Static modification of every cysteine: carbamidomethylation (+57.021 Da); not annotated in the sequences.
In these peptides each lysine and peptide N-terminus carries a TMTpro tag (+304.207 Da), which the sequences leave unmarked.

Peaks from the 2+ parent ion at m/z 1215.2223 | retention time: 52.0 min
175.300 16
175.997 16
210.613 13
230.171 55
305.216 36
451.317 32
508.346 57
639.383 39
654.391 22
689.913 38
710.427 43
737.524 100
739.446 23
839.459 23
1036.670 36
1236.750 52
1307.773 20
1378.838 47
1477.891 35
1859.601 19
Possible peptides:
#1 KIGEAEAAVIEAMGK	0.99
PTMs: only the fixed ones; Elemental formula: C89[13C]21H188N20[15N]6O31S; Precursor error: +4.9 ppm; Intensity explained: 84%; Bond coverage: 11 of 14; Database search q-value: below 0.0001; Measured neutral mass: 2428.430 Da; Order not shown by the fragments: I2-E4, A5-E6
Assignments: 305.216 whole tag; 451.317 y1; 508.346 y2; 639.383 y3; 654.391 b7++; 689.913 b8++; 710.427 y4; 737.524 b1; 739.446 b9++; 839.459 y5; 1036.670 b4; 1236.750 b6; 1307.773 b7; 1378.838 b8; 1477.891 b9

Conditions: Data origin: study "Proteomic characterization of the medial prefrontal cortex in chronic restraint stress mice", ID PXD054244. The sample was sourced from Mus musculus. Sample conditions: material: medial prefrontal cortex. Digest: trypsin. Run on Orbitrap Fusion Lumos.